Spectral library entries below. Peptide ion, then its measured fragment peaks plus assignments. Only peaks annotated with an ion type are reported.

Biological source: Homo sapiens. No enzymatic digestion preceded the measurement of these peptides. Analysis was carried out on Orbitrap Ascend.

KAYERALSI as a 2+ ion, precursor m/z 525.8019
136.076 16 Y immonium
183.112 2 b2-NH3+
200.140 2 b2+
201.124 2 y2-H2O+
219.134 3 y2+
416.738 2 b7++
426.236 2 y7++
516.797 2 p-H2O++
559.357 2 y5+
688.402 3 y6+
832.469 8 b7+
851.462 26 y7+
919.500 7 b8+
922.500 39 y8+
1050.593 100 p+
Match probability: 0.99

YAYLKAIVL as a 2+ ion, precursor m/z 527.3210
132.102 54 y1+
136.076 100 Y immonium
207.113 57 a2+
231.171 14 y2+
235.108 18 b2+
398.171 12 b3+
412.292 8 internal-KAIV
476.286 9 internal-AYLK
710.389 24 b6+
819.537 28 y7+
823.473 53 b7+
922.539 30 b8+
Match probability: 0.99

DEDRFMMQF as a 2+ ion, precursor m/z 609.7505
120.081 54 F immonium
166.087 26 y1+
217.083 12 a2+
245.077 7 b2+
276.134 20 y2-H2O+
277.118 21 y2-NH3+
408.158 6 y3-NH3+
425.183 13 y3+
516.207 11 b4+
663.273 20 b5+
766.321 22 a6+
794.310 98 b6+
897.358 36 a7+
925.357 100 b7+
974.431 9 y7+
1025.423 19 a8+
1053.414 49 b8+
Match probability: 0.99